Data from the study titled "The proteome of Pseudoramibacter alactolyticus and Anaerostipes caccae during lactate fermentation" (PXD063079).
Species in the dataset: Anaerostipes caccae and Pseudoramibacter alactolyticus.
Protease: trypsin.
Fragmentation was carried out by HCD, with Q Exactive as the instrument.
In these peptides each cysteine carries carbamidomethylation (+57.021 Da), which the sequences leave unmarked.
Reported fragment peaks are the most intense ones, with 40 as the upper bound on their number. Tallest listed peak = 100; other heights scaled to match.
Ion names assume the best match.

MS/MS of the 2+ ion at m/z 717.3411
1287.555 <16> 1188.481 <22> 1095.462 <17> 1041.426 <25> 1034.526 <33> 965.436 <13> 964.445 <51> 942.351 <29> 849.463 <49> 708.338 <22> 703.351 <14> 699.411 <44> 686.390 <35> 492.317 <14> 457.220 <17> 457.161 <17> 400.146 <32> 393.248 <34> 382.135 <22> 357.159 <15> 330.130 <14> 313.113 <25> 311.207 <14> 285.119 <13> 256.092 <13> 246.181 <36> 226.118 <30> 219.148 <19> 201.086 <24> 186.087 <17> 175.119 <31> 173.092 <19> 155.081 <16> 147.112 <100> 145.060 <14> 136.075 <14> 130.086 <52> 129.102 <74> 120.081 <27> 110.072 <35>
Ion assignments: y1+ +K 147.112, y2+ +V 246.181, y3+ +F 393.248, y4+ +V 492.317, y6+ +GH 686.390, y7+ +Y 849.463, y9+ +GQ 1034.526, b3+ +[Gln->pyro-Glu]-QSG 256.092, b4+ +G 313.113, b5+ +S 400.146, b6+ +G 457.161, b10+ 942.351, b11+ +V 1041.426, b13+ +FV 1287.555, y1-H2O+ 129.102, y1-NH3+ 130.086, b5-H2O+ 382.135, a4+ 285.119, precursor-H2O++ 708.338, internal-SG 145.060, internal-GQ 186.087, internal-YGHV 457.220, imm H 110.072, imm F 120.081, imm Y 136.075
Candidate sequences:
#1 [Gln->pyro-Glu]-QSGGSGQYGHVFVK: high
Formula: C64H92N18O20
Explained intensity: 69%
Protein match: Elongation factor G (fusA, E6MJ20)
Organism: Pseudoramibacter alactolyticus
Observed mass: 1432.668 Da
Residues the ladder does not order: Q1-G3, G9-H10